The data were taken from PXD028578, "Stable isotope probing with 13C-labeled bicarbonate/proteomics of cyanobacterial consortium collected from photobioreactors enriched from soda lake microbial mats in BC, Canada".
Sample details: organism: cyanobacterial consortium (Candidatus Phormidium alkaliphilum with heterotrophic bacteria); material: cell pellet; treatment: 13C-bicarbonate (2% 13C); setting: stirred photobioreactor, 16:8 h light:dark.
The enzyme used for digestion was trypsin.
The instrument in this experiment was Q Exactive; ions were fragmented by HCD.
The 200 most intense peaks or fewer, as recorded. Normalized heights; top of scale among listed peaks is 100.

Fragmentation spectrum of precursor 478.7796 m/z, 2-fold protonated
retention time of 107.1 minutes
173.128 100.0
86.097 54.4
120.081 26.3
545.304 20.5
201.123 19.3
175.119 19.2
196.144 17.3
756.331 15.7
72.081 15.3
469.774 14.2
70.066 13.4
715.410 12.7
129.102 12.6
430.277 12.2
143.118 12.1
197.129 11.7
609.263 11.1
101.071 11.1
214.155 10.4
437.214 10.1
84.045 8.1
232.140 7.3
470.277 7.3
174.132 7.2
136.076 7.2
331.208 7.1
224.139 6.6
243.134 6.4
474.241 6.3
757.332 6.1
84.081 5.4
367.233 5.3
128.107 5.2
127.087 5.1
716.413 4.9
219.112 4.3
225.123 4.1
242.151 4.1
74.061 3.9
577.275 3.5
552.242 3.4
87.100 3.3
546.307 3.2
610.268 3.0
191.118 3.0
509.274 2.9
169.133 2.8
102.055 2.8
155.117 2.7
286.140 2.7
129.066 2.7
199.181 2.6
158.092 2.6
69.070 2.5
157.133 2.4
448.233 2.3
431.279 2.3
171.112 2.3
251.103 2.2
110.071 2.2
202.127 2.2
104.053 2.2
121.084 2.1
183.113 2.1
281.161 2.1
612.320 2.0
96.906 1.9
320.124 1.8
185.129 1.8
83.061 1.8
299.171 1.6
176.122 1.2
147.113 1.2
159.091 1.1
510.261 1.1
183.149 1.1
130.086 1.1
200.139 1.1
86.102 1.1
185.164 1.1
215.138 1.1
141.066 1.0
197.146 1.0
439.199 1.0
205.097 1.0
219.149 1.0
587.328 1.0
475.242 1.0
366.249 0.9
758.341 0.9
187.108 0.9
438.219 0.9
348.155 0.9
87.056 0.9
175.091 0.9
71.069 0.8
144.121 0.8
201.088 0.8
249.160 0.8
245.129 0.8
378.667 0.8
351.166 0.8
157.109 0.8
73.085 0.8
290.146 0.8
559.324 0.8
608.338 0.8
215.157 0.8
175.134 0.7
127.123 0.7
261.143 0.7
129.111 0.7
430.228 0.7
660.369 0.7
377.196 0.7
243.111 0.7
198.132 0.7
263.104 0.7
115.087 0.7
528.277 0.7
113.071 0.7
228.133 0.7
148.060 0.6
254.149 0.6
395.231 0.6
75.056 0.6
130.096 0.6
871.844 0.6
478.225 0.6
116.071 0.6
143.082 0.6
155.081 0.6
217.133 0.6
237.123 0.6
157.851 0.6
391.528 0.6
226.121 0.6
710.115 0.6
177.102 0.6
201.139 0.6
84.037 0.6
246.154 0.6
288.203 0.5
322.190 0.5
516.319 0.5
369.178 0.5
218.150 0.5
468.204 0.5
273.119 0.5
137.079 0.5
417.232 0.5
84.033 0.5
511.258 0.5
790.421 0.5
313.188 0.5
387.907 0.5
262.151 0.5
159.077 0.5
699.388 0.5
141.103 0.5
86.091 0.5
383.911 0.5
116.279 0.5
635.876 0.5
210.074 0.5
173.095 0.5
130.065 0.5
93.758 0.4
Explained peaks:
  86.10 immonium L/I
  545.30 y5
  175.12 y1
  72.08 immonium V
  469.77 prec-H2O++
  715.41 y7
  430.28 y4
  101.07 a1
  214.16 a2
  84.05 immonium Q-NH3
  232.14 y2
  470.28 prec-H2O++ 13C
  331.21 y3
  224.14 b2-H2O
  716.41 y7 13C
  225.12 b2-NH3
  242.15 b2
  87.10 immonium L/I 13C
  546.31 y5 13C
  509.27 b5-H2O
  286.14 internal GID
  158.09 y1-NH3
  431.28 y4 13C
  281.16 b3-H2O
  299.17 b3
  176.12 y1 13C
  510.26 b5-NH3
  157.11 y1-H2O
  73.09 immonium V 13C
  608.34 b6-H2O
  215.16 a2 13C
  528.28 y5-NH3
  395.23 b4-NH3
Candidates, best first:
  QLGIDVVGR | almost certain, 99%
Modifications: none
Molecular formula: C41H73N13O13
Monoisotopic mass: 955.5451 Da
Share of listed intensity explained: 36%
Observed mass: 955.545 Da
Order taken from the database: Q1-L2